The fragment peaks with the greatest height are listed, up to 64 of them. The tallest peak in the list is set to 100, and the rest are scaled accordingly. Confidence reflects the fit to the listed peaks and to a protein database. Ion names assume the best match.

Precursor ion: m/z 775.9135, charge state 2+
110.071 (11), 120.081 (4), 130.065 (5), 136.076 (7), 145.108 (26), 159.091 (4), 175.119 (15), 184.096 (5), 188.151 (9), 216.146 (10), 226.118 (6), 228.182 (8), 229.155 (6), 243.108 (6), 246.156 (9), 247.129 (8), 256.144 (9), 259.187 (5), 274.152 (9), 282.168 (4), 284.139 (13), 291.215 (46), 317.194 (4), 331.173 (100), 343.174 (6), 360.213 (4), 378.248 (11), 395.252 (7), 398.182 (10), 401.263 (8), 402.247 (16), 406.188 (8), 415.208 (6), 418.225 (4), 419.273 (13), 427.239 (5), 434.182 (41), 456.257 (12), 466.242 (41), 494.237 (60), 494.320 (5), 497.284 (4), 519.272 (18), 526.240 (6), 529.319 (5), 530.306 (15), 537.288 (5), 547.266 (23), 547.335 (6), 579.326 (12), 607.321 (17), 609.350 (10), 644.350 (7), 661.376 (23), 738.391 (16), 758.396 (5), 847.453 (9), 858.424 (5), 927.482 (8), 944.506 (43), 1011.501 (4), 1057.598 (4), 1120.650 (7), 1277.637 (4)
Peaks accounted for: 291.215 is y1 +K[iTRAQ4plex]; 419.273 is y2 +Q; 547.335 is y3 +Q; 661.376 is y4 +N; 847.453 is y5 +W; 944.506 is y6 +P; 1057.598 is y7 +L; 216.146 is b1 +[iTRAQ4plex]-A; 331.173 is b2 +D; 494.237 is b3 +Y; 607.321 is b4 +L; 401.263 is y2-H2O; 402.247 is y2-NH3; 529.319 is y3-H2O; 530.306 is y3-NH3; 644.350 is y4-NH3; 927.482 is y6-NH3; 188.151 is a1; 466.242 is a3; 579.326 is a4; 243.108 is internal NQ; 256.144 is internal PW-CO; 284.139 is internal PW; 398.182 is internal PWN; 526.240 is internal PWNQ; 136.076 is immonium Y; 159.091 is immonium W; 145.108 is whole tag
Best candidate: [iTRAQ4plex]-ADYLPWNQQK[iTRAQ4plex], confident
Chemical formula: C66[13C]6H107N17[15N]2O19
Theoretical neutral mass: 1549.8133 Da
Matched intensity: 63%
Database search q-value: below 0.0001
Protein match: Predicted gene 15229 (Gm15229, A0ABJ3HNY8)
Order taken from the database: none

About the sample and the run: Organism: Mus musculus. Sample conditions: material: sperm; itraq mix: Cmtm4 knockout and wild type. Peptides were generated by digestion with trypsin. Recorded on Q Exactive.